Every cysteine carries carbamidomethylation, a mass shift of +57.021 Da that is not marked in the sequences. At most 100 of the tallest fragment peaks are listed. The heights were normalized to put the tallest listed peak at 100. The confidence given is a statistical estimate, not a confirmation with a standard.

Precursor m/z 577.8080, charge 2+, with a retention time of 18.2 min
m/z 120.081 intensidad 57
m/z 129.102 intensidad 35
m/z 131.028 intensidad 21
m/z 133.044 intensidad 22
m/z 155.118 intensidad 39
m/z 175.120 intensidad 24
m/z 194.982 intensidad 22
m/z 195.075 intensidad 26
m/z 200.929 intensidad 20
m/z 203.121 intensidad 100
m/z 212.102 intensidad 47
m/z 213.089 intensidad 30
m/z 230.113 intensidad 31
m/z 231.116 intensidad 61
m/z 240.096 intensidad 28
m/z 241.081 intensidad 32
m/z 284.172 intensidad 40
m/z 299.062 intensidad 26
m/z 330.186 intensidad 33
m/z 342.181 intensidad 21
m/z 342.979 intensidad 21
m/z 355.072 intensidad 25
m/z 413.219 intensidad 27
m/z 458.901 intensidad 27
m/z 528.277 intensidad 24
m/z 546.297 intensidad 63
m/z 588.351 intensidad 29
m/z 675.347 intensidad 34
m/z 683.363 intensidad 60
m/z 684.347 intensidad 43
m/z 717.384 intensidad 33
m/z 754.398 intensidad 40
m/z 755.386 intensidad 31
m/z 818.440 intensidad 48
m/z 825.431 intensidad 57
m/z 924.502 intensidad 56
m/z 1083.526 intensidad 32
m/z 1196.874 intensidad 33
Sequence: VMVAAHGNSLR [99%]
Modifications: none
Chemical formula: C48H83N17O14S
Calculated mass: 1153.6026 Da
Intensity explained: 40%
Backbone bonds with an ion: 7 of 10
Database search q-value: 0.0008
Labelled peaks: 175.120 = y1, 546.297 = y5, 683.363 = y6, 342.181 = y6^2+, 754.398 = y7, 825.431 = y8, 413.219 = y8^2+, 924.502 = y9, 528.277 = y10^2+, 231.116 = b2, 330.186 = b3, 203.121 = a2

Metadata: Sample conditions: organism: Plasmodium falciparum. The protease used was trypsin. The technique used to fragment the peptides was HCD.